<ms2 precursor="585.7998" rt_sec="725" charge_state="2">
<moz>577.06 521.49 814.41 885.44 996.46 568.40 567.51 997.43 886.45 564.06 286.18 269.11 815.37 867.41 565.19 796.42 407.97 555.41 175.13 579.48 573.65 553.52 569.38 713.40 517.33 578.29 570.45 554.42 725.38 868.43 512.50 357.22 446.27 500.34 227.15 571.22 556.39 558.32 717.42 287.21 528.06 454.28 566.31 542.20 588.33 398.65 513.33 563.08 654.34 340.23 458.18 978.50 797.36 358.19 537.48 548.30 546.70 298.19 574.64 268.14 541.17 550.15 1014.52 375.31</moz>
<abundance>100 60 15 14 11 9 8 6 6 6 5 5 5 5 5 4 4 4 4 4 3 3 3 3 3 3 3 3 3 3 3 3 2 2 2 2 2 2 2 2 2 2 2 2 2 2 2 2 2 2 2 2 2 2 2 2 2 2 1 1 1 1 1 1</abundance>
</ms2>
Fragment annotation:
  175.13 y1
  269.11 b2-NH3
  446.27 y4
  500.34 y5-NH3
  517.33 y5
  521.49 y10^2+
  577.06 precursor-H2O^2+
  654.34 b6
  725.38 b7
  814.41 y8
  815.37 y8 M+1
  885.44 y9
  886.45 y9 M+1
  996.46 b10
  997.43 b10 M+1
Assignment: ERAPEAAAAER
Probability correct: 99%
PTMs: none
Molecular formula: C47H79N17O18
Error: +5.2 ppm
Backbone bonds with an ion: 6 of 10
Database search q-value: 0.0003
Measured neutral mass: 1169.585 Da

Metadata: Conditions of this sample: run type: standard; material: synthetic tryptic peptide pool. These are CID spectra acquired on Orbitrap Fusion ETD. Fragment m/z values are accurate only to about 0.5. Source: synthetic peptides.